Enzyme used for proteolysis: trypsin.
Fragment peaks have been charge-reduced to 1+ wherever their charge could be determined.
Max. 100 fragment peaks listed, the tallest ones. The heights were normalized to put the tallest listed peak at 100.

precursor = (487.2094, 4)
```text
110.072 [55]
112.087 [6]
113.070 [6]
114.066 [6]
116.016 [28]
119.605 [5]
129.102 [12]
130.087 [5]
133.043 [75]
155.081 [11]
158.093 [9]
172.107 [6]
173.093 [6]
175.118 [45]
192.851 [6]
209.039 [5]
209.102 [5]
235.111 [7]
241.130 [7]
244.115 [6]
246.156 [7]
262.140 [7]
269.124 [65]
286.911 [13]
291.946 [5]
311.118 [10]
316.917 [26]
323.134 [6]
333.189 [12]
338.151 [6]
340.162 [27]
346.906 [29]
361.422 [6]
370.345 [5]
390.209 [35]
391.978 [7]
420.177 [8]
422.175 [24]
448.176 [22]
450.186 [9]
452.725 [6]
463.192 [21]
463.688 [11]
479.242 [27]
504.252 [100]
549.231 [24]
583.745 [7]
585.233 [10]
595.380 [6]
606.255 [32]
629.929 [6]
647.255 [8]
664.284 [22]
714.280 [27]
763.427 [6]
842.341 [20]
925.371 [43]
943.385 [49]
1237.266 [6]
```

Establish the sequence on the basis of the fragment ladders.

For the precursor at m/z 487.2094 in charge state 4+, the neutral mass is 1944.808 Da.

y ions: C-terminus first, starting mass water plus a proton (19.018):
y1 175.118: +156.100 = R
y2 246.156: +71.038 = A
y3 333.189: +87.033 = S
y4 390.209: +57.020 = G
y5 504.252: +114.043 = N
y6 664.284: +160.032 = C(+57.02)
Between the last y ion and the whole peptide (MH+): 1281.53 = a gap (residues unknown)

b series, N-terminal residue first, counted from a proton (1.007):
b2 311.118: +310.111 = a gap (could be M(+15.99) + Y, in either order)
b3 448.176: +137.058 = H
b4 585.233: +137.057 = H
b5 714.280: +129.047 = E
b6 842.341: +128.061 = Q
b7 943.385: +101.044 = T

From b 943.385, y 664.284 and the neutral mass: 339.15 = a gap (residues unknown)

That gives (310.111 Da)HHEQT(339.15 Da)C(+57.02)NGSAR; these steps do not settle the rest.

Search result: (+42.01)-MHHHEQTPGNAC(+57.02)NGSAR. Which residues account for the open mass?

The gap of 310.111 is (+42.01)-MH, calculated 310.110.
The gap of 339.15 is PGNA, calculated 339.154.
Calculated mass 1944.807 Da; observed 1944.808 Da.

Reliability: 99%
Assigned peaks:
| m/z | ion |
|---|---|
| 175.118 | y1 |
| 246.156 | y2 |
| 333.189 | y3 |
| 390.209 | y4 |
| 504.252 | y5 |
| 664.284 | y6 |
| 311.118 | b2 |
| 448.176 | b3 |
| 585.233 | b4 |
| 714.280 | b5 |
| 842.341 | b6 |
| 943.385 | b7 |
| 549.231 | b9++ |
| 606.255 | b10++ |
| 158.093 | y1-NH3 |
| 244.115 | y5-NH3++ |
| 647.255 | y6-NH3 |
| 925.371 | b7-H2O |
| 463.192 | b7-H2O++ |
| 463.688 | b7-NH3++ |
| 420.177 | a3 |
| 155.081 | int PG |
| 269.124 | int PGN |
| 340.162 | int PGNA |
| 110.072 | immonium H |
| 112.087 | immonium R-NH3 |
| 133.043 | immonium C(cam) |